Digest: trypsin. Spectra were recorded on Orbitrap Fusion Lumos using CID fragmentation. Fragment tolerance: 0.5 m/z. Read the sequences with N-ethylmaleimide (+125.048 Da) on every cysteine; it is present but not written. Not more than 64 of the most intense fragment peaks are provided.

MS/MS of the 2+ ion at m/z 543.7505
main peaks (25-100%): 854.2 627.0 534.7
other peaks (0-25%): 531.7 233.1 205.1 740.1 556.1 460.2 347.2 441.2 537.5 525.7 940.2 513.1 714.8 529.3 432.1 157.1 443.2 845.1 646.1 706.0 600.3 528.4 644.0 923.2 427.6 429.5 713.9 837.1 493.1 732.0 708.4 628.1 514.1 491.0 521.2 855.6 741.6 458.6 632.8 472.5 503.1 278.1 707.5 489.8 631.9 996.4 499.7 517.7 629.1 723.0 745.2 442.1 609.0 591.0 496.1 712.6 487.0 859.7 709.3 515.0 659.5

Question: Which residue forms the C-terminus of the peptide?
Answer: Lysine, K.

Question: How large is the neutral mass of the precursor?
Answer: M = (m/z − 1.00728) × 2 = 1085.486 Da.

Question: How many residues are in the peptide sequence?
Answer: 9 amino acid residues.

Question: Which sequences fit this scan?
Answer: TMNLADYMK
ID confidence: almost certain

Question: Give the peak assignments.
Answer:
- a2, 205.1
- b2, 233.1
- b3, 347.2
- y7++, 427.6
- a4, 432.1
- y3, 441.2
- b4-NH3, 443.2
- b4, 460.2
- y8++, 493.1
- b5-H2O, 513.1
- parent-H2O++, 534.7
- y4, 556.1
- y5, 627.0
- b6, 646.1
- y6, 740.1
- y7, 854.2
- b8-NH3, 923.2
- b8, 940.2

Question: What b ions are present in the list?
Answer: b2, b3, b4, b6 and b8.

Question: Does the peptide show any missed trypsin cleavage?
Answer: No, none.